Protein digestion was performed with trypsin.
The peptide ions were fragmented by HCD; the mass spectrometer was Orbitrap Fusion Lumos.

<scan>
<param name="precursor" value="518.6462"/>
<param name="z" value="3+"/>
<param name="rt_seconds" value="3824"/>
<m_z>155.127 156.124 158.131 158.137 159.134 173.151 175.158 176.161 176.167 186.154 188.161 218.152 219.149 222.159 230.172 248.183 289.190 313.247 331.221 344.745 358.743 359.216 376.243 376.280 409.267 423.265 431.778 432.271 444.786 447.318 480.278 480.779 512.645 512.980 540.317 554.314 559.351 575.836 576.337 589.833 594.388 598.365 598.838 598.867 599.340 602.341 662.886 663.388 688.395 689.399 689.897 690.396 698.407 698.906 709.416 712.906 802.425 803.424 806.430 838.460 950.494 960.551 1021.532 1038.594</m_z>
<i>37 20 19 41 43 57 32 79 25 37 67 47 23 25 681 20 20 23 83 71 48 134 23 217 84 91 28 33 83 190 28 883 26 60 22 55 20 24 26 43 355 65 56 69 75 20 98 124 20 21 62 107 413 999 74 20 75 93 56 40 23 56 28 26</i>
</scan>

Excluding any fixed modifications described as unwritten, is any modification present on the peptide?
Yes, as follows: a TMT 6/10/11-plex tag on the N-terminus, a TMT 6/10/11-plex tag on K2 and a TMT 6/10/11-plex tag on K7.

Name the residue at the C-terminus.
Lysine (K).

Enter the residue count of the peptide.
The peptide is 7 residues long.

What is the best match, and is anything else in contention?
* [+229.1629]-EK[+229.1629]EDFAK[+229.1629] | confident

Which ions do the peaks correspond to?
230.17 = cleaved tag | 331.22 = a1 | 358.74 = b2 2+ | 359.22 = b1 | 376.28 = y1 | 423.27 = b3 2+ | 447.32 = y2 | 480.78 = b4 2+ | 512.65 = parent-H2O 3+ | 554.31 = b5 2+ | 589.83 = b6 2+ | 594.39 = y3 | 598.37 = y6 2+ | 598.87 = y6 2+ isotope | 602.34 = int(K[+229.1629]ED) | 709.42 = y4 | 838.46 = y5 | 960.55 = b4

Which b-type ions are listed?
b1, b2, b3, b4, b5 and b6.

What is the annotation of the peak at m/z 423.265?
Peak m/z 423.265 -> b3 2+: the first 3 residues (EKE), charge 2+.